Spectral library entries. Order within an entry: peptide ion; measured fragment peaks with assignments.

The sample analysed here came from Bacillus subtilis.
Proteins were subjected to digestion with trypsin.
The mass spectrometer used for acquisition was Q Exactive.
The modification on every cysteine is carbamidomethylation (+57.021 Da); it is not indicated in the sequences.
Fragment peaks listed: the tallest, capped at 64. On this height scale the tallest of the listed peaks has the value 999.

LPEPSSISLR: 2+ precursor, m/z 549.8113
1. [102.0548, 16] = imm. E
2. [120.0807, 85]
3. [129.1017, 62]
4. [130.0503, 16]
5. [130.0855, 24]
6. [136.0746, 14]
7. [147.1109, 20]
8. [148.0598, 109]
9. [156.7992, 13]
10. [161.0908, 49]
11. [171.0763, 77]
12. [175.1173, 96] = y1+
13. [183.1479, 126] = a2+
14. [187.1431, 50]
15. [189.0860, 187]
16. [197.1279, 47]
17. [199.1066, 165]
18. [211.1440, 142] = b2+
19. [212.0172, 12]
20. [215.1371, 350]
21. [227.1023, 304]
22. [228.1323, 12]
23. [231.0948, 98]
24. [239.0956, 49]
25. [240.1335, 14]
26. [249.1059, 999]
27. [256.1638, 27]
28. [258.1431, 14]
29. [259.0899, 14]
30. [270.1054, 203]
31. [284.1606, 553]
32. [288.2025, 48] = y2+
33. [299.0632, 12]
34. [300.1553, 16]
35. [302.1667, 124]
36. [305.1596, 47]
37. [322.1778, 19] = b3-H2O+
38. [340.1841, 105] = b3+
39. [344.1818, 113]
40. [357.2121, 25]
41. [362.1872, 150]
42. [367.1957, 23]
43. [375.2345, 55] = y3+
44. [377.5410, 14]
45. [380.2195, 234] = y7++
46. [383.1558, 13]
47. [385.2048, 124] = int PSSI
48. [403.2181, 240]
49. [408.9474, 13]
50. [435.2722, 17]
51. [484.2609, 26] = y9-H2O++
52. [488.3093, 19]
53. [493.2676, 167] = y9++
54. [514.2537, 50]
55. [532.2651, 122]
56. [575.3485, 49] = y5+
57. [662.3778, 88] = y6+
58. [741.4216, 16] = y7-H2O+
59. [759.4355, 885] = y7+
60. [759.5768, 20]
61. [870.4462, 21]
62. [871.4702, 18]
63. [888.4855, 210] = y8+
64. [985.5337, 99] = y9+
Reliability: almost certain, 99%

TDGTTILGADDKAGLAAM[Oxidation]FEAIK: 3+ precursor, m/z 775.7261
1. [120.0808, 173] = imm. F
2. [129.0656, 158] = int GA
3. [129.1018, 495] = y1-H2O+
4. [130.0853, 195] = y1-NH3+
5. [136.0746, 139]
6. [143.1169, 146] = int LG-CO
7. [147.1126, 407] = y1+
8. [171.0759, 309]
9. [171.1127, 183] = int LG
10. [185.0912, 133]
11. [187.1432, 354] = int TI-CO
12. [189.0860, 314] = a2+
13. [197.1279, 141] = int TI-H2O
14. [199.1784, 142] = int IL-CO
15. [215.1382, 376] = int TI
16. [217.0812, 562] = b2+
17. [227.1743, 170] = int IL
18. [242.1118, 135]
19. [260.1964, 200] = y2+
20. [274.1034, 309] = b3+
21. [331.2342, 198] = y3+
22. [339.1268, 151]
23. [357.1347, 312] = b4-H2O+
24. [375.1497, 210] = b4+
25. [422.1637, 144]
26. [440.1716, 310]
27. [451.2198, 350]
28. [458.1823, 340] = b5-H2O+
29. [553.2543, 331]
30. [571.2734, 291] = b6-H2O+
31. [589.2762, 127] = b6+
32. [633.3409, 158] = y12++
33. [666.3419, 118]
34. [671.3298, 123]
35. [684.3529, 129] = b7-H2O+
36. [691.3690, 133]
37. [748.3834, 141] = y14++
38. [754.3812, 151] = y6+
39. [780.4090, 300]
40. [784.3951, 145]
41. [812.4021, 818] = y16++
42. [813.8968, 121]
43. [825.4095, 291] = y7+
44. [832.4448, 142]
45. [836.9557, 299]
46. [868.9417, 999] = y17++
47. [896.4483, 314] = y8+
48. [897.4403, 143]
49. [925.4742, 350] = y18++
50. [925.9871, 408]
51. [944.0133, 183] = y19-CH4SO++
52. [965.4716, 119]
53. [976.0021, 233] = y19++
54. [976.4968, 392] = y19++ isotope
55. [1023.5412, 142]
56. [1055.0317, 164] = y21++
57. [1055.5599, 228]
58. [1056.0408, 195]
59. [1066.5448, 338] = y10+
60. [1067.5701, 187]
61. [1073.6069, 139]
62. [1137.6165, 336] = y11+
63. [1138.5807, 176]
64. [1238.5566, 119]
Reliability: almost certain, 99%

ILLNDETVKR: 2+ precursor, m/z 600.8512
1. [105.1124, 10]
2. [110.0714, 11]
3. [112.0756, 10]
4. [120.0807, 68]
5. [129.1012, 99]
6. [130.0869, 14]
7. [136.0744, 78]
8. [143.1169, 13]
9. [147.1126, 40]
10. [165.7997, 11]
11. [166.0856, 21]
12. [175.1178, 216] = y1+
13. [178.0513, 15]
14. [183.1126, 22] = int TV-H2O
15. [199.1785, 932] = a2+
16. [200.1391, 25] = int LN-CO
17. [201.1230, 13] = int TV
18. [210.0254, 16]
19. [211.1064, 21]
20. [227.1743, 866] = b2+
21. [228.1323, 50] = int LN
22. [249.1588, 17]
23. [259.0741, 16]
24. [267.1286, 12]
25. [303.2120, 48] = y2+
26. [340.2551, 40] = b3+
27. [341.2156, 25] = int LLN
28. [343.1610, 40] = int LND
29. [402.2760, 24] = y3+
30. [431.2163, 138] = y7++
31. [431.7277, 40]
32. [436.7056, 12]
33. [478.7586, 20] = y8-H2O++
34. [479.2459, 50] = y8-NH3++
35. [479.7538, 13]
36. [487.7677, 518] = y8++
37. [488.7599, 21]
38. [503.3242, 92] = y4+
39. [535.7924, 17] = y9-NH3++
40. [544.3045, 360] = y9++
41. [592.3409, 21] = prec-NH3++
42. [592.8336, 19]
43. [632.3765, 168] = y5+
44. [633.3710, 67]
45. [729.4094, 12]
46. [730.3633, 13] = y6-NH3+
47. [731.3754, 14]
48. [747.3956, 252] = y6+
49. [748.4081, 79]
50. [844.4190, 121] = y7-NH3+
51. [845.3975, 13]
52. [861.4338, 722] = y7+
53. [863.4244, 63]
54. [872.3981, 21]
55. [940.4710, 15]
56. [957.5014, 129] = y8-NH3+
57. [969.5822, 11]
58. [974.5317, 999] = y8+
59. [975.5149, 372]
60. [985.4977, 15]
61. [1070.5765, 17] = y9-NH3+
62. [1087.5945, 107] = y9+
63. [1088.6110, 59]
64. [1098.5591, 14]
Reliability: almost certain, 99%

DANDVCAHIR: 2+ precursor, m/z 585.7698
1. [112.0871, 28] = imm. R-NH3
2. [128.0812, 46]
3. [129.1021, 736]
4. [136.0749, 46]
5. [139.0203, 37]
6. [141.0655, 27]
7. [159.0759, 323] = a2+
8. [175.1184, 401] = y1+
9. [184.1682, 112]
10. [186.0868, 33]
11. [187.0707, 155] = b2+
12. [195.1119, 41]
13. [202.1065, 38]
14. [210.0230, 56]
15. [222.1224, 175]
16. [223.1054, 33]
17. [230.0768, 99]
18. [239.1480, 285]
19. [240.1335, 519]
20. [246.1538, 126]
21. [259.0905, 52]
22. [286.1398, 33]
23. [288.2032, 44] = y2+
24. [301.1102, 39] = b3+
25. [317.1924, 255]
26. [323.1682, 37]
27. [351.1616, 314]
28. [353.2185, 37]
29. [369.1706, 230]
30. [372.1790, 90]
31. [378.2038, 35] = y6++
32. [406.5273, 31]
33. [416.1434, 188] = b4+
34. [416.1895, 27]
35. [425.2587, 93] = y3+
36. [428.2190, 29]
37. [445.2529, 569]
38. [470.2208, 30]
39. [480.2038, 96]
40. [492.7311, 47] = y8++
41. [496.1937, 32]
42. [496.2986, 162] = y4+
43. [498.2224, 231]
44. [499.2165, 42]
45. [558.3395, 999]
46. [575.8213, 99]
47. [576.3197, 142]
48. [577.2526, 50] = prec-NH3++
49. [583.3076, 175]
50. [593.2870, 38]
51. [611.3012, 182]
52. [656.3247, 494] = y5+
53. [671.4135, 635]
54. [672.4251, 230]
55. [755.3901, 243] = y6+
56. [800.4556, 392]
57. [801.4695, 307]
58. [802.4573, 45]
59. [870.4186, 207] = y7+
60. [912.4967, 38]
61. [918.4082, 30]
62. [929.4954, 437]
63. [930.5148, 491]
64. [984.4444, 111] = y8+
Reliability: almost certain, 99%

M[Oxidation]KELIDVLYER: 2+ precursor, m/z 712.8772
1. [102.0552, 37] = imm. E
2. [113.0594, 88]
3. [120.0812, 91]
4. [129.1023, 491]
5. [131.0697, 39]
6. [133.0851, 208]
7. [136.0752, 190] = imm. Y
8. [141.1027, 112]
9. [147.1132, 100]
10. [173.1289, 140]
11. [175.1188, 214] = y1+
12. [184.1071, 199]
13. [193.0964, 148]
14. [201.1245, 122]
15. [211.1452, 59]
16. [212.1030, 71]
17. [212.1382, 400] = b2-CH4SO+
18. [215.1386, 86] = int EL-CO
19. [216.0967, 59]
20. [242.1485, 107]
21. [243.1345, 77] = int EL
22. [244.1663, 61]
23. [276.1394, 499] = b2+
24. [286.1403, 70]
25. [304.1621, 68] = y2+
26. [313.1837, 38]
27. [341.1817, 168] = b3-CH4SO+
28. [357.2528, 344]
29. [381.2084, 62]
30. [387.1654, 73] = b3-H2O+
31. [399.2186, 86]
32. [405.1785, 463] = b3+
33. [454.2647, 80] = b4-CH4SO+
34. [467.2268, 156] = y3+
35. [470.3316, 108]
36. [487.2893, 57]
37. [518.2615, 163] = b4+
38. [580.3042, 178] = y4+
39. [631.3524, 106] = b5+
40. [637.8271, 57]
41. [638.3317, 74]
42. [639.3579, 93] = y10++
43. [644.3555, 38]
44. [672.3566, 66]
45. [679.3741, 406] = y5+
46. [680.8694, 247]
47. [703.8679, 67] = prec-H2O++
48. [704.3641, 80] = prec-NH3++
49. [765.3540, 117]
50. [794.3937, 731] = y6+
51. [795.4138, 241]
52. [830.4695, 57]
53. [878.4211, 64]
54. [905.4279, 72]
55. [907.4768, 658] = y7+
56. [929.5189, 39]
57. [1020.5757, 830] = y8+
58. [1131.5884, 112] = y9-H2O+
59. [1149.6069, 999] = y9+
60. [1151.5868, 111]
61. [1225.5173, 66]
62. [1239.6987, 140]
63. [1240.6730, 83]
64. [1277.6685, 91]
Reliability: almost certain, 99%

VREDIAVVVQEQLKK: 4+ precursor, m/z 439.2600
1. [102.0549, 40] = imm. E
2. [110.0704, 33]
3. [120.0809, 485] = b2-NH3++
4. [129.1019, 388] = y1-H2O+
5. [130.0856, 95] = y1-NH3+
6. [136.0747, 53]
7. [143.1170, 279] = int AV-CO
8. [147.1126, 267] = y1+
9. [171.1125, 121] = int AV
10. [171.1487, 616] = int VV-CO
11. [173.1260, 44]
12. [185.1630, 186]
13. [199.1436, 266] = int VV
14. [201.1232, 51]
15. [213.1581, 40]
16. [228.1324, 118] = int VQ
17. [233.1629, 566]
18. [239.1519, 30] = b2-NH3+
19. [250.6241, 101] = b4++
20. [258.1079, 40] = int QE
21. [261.1595, 87]
22. [269.8917, 106]
23. [270.1779, 44]
24. [275.2052, 50] = y2+
25. [293.1708, 214]
26. [324.9772, 39]
27. [327.2003, 54] = int VVQ
28. [328.6875, 40]
29. [340.8634, 139]
30. [345.8670, 340]
31. [378.2172, 38] = y6-H2O++
32. [378.7130, 98] = y6-NH3++
33. [386.1328, 42]
34. [387.2291, 99] = y6++
35. [388.2865, 39] = y3+
36. [402.9583, 50]
37. [419.2500, 34]
38. [420.2288, 110]
39. [428.2603, 50]
40. [436.2302, 42]
41. [436.7586, 324] = y7++
42. [460.2545, 31]
43. [486.2994, 328] = y8++
44. [491.2605, 98]
45. [500.2447, 999] = b4+
46. [517.2650, 32]
47. [535.8285, 162] = y9++
48. [551.2480, 45]
49. [599.3220, 30]
50. [613.3292, 612] = b5+
51. [616.3375, 819]
52. [618.3282, 39]
53. [645.3944, 180] = y5+
54. [656.3724, 36] = a6+
55. [657.3624, 38]
56. [664.3459, 191]
57. [684.3732, 556] = b6+
58. [755.4441, 45] = y6-H2O+
59. [756.4298, 129] = y6-NH3+
60. [763.4044, 31]
61. [773.4516, 324] = y6+
62. [783.4378, 120] = b7+
63. [872.5286, 387] = y7+
64. [971.5907, 35] = y8+
Reliability: almost certain, 99%